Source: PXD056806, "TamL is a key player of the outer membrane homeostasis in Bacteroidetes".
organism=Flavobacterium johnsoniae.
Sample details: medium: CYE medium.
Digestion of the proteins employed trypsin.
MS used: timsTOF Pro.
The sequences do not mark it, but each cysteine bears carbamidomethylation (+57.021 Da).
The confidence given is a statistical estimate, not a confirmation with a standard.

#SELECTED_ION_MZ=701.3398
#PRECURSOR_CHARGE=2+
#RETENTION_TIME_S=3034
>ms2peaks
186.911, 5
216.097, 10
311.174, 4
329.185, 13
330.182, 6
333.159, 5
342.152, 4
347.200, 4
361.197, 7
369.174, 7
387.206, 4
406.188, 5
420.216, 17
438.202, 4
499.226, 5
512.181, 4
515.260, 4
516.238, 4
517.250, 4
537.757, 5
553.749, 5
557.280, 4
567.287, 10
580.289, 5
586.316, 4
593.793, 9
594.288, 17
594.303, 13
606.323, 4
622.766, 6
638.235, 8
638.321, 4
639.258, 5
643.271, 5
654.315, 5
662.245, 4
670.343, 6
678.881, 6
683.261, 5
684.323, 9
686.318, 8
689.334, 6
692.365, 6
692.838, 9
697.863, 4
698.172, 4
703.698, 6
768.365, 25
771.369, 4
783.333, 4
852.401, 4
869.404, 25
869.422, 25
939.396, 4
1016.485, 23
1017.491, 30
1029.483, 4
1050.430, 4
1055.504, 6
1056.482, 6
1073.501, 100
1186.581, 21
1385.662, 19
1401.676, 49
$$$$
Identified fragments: y4 (420.22) | y5 +F (567.29) | y6 +S (654.32) | y7 +N (768.37) | y8 +T (869.40) | y9 +F (1016.49) | y10 +G (1073.50) | y11 +I (1186.58) | y11^2+ (593.79) | b2 +SQ (216.10) | b3 +I (329.19) | y8-17 (852.40) | y10-18 (1055.50) | y10-17 (1056.48) | b3-18 (311.17) | b4-17 (369.17) | b5-18 (515.26) | b5-17 (516.24) | precursor-17^2+ (692.84) | precursor (1401.68)
Possible peptides: {"SQIGFTNSFSTGR": 0.99}
PTMs: none
Chemical formula: C60H92N18O21
Calculated mass: 1400.6684 Da
Precursor mass error: -2.4 ppm
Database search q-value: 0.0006
From protein: Outer membrane cobalamin receptor protein (SAMN05444388_102490, A0A1M5JE59)
Protein's organism: Flavobacterium johnsoniae
Measured neutral mass: 1400.665 Da
Order taken from the database: S1-Q2, S10-R13